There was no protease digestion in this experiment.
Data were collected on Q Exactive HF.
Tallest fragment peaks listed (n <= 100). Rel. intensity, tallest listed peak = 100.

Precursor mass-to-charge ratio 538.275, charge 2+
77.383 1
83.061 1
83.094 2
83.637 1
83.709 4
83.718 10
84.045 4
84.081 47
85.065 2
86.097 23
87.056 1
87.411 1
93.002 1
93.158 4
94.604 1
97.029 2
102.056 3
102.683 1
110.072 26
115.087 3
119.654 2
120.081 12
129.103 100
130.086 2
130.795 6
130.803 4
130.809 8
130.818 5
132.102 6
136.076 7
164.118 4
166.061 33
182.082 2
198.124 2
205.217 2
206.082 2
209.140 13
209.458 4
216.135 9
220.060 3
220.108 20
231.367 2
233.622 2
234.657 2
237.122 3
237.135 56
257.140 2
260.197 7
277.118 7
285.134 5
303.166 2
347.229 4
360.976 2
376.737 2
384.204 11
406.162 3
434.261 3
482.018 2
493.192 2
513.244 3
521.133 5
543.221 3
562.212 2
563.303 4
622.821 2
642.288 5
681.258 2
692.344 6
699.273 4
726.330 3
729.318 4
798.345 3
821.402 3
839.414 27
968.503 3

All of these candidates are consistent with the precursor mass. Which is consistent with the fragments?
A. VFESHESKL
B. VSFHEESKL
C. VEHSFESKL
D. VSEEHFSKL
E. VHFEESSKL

It's E: VHFEESSKL.

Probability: 99%
Annotation: 84.05 imm(E-H2O) | 84.08 imm(K-NH3) | 86.10 imm(L/I) | 102.06 imm(E) | 110.07 imm(H) | 120.08 imm(F) | 132.10 y1 | 209.14 a2 | 237.14 b2 | 260.20 y2 | 303.17 internal SSK | 347.23 y3 | 384.20 b3 | 406.16 internal FEE | 434.26 y4 | 493.19 internal FEES | 513.24 b4 | 543.22 internal HFEE | 563.30 y5 | 642.29 b5 | 692.34 y6 | 729.32 b6 | 798.35 b7-H2O | 821.40 y7-H2O | 839.41 y7